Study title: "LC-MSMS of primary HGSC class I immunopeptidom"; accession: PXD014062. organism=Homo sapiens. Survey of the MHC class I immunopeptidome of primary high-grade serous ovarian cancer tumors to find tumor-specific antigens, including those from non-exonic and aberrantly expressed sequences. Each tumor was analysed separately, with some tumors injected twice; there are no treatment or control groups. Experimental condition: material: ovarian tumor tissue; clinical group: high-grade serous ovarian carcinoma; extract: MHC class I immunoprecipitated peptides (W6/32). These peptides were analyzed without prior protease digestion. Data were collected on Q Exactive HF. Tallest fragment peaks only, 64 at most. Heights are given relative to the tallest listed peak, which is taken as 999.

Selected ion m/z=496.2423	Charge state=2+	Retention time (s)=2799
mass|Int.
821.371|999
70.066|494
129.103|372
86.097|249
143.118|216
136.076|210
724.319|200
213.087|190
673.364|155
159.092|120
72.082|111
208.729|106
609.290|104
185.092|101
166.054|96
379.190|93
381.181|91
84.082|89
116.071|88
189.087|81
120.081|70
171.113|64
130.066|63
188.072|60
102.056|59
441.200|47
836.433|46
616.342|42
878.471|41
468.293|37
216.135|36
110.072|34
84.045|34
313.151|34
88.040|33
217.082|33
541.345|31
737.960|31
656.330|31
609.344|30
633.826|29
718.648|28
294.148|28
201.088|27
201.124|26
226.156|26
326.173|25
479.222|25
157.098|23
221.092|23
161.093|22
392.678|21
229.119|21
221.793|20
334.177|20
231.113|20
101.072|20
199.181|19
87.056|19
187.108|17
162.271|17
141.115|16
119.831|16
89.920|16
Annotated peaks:
| m/z | ion |
|---|---|
| 70.066 | Imm-P |
| 84.082 | Imm-K-NH3 |
| 86.097 | Imm-L/I |
| 88.040 | Imm-D |
| 102.056 | y1-CH4SO+ |
| 143.118 | a2+ |
| 166.054 | y1+ |
| 171.113 | b2+ |
| 185.092 | int. PD-CO |
| 201.124 | int. DI-CO |
| 213.087 | int. PD |
| 216.135 | int. SK |
| 229.119 | int. DI |
| 294.148 | y2+ |
| 326.173 | int. LPD |
| 381.181 | y3+ |
| 441.200 | int. PDID |
| 609.290 | y5+ |
| 656.330 | int. PDIDSK |
| 724.319 | y6+ |
| 821.371 | y7+ |
Match: GLPDIDSKM[+15.9949] (prob. 99%)
Modified residues: oxidation on M9
Theoretical neutral mass: 990.4692 Da
Precursor error: +0.9 ppm
Taxon: Homo sapiens
Precursor neutral mass: 990.470 Da